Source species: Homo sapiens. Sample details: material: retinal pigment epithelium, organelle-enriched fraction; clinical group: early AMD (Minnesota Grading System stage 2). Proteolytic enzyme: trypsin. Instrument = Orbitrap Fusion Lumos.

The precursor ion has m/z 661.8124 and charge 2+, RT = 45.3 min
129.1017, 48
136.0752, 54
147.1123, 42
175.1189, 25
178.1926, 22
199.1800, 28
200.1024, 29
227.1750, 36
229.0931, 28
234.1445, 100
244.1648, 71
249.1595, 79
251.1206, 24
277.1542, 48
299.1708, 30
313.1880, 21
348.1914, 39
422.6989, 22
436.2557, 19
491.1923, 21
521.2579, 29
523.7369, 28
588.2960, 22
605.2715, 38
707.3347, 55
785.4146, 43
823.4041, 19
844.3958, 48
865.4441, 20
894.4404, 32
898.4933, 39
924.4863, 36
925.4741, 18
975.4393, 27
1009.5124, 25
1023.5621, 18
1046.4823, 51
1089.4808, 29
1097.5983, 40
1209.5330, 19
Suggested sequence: IYAMHWATDSK, confident
PTMs: none | Formula: C60H87N15O17S | Error: -1.7 ppm | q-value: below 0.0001 | Source protein: Guanine nucleotide-binding protein G(I)/G(S)/G(T) subunit beta-3 (GNB3, P16520) | Measured neutral mass: 1321.610 Da | Stretches of unproven order: A7-D9
Interpreted peaks: 147.1123 -> y1 +K | 234.1445 -> y2 +S | 521.2579 -> y5 +ATD | 707.3347 -> y6 +W | 844.3958 -> y7 +H | 422.6989 -> y7++ | 975.4393 -> y8 +M | 1046.4823 -> y9 +A | 523.7369 -> y9++ | 1209.5330 -> y10 +Y | 605.2715 -> y10++ | 277.1542 -> b2 +IY | 348.1914 -> b3 +A | 1089.4808 -> b9 | 129.1017 -> y1-H2O | 249.1595 -> a2 | 136.0752 -> imm(Y)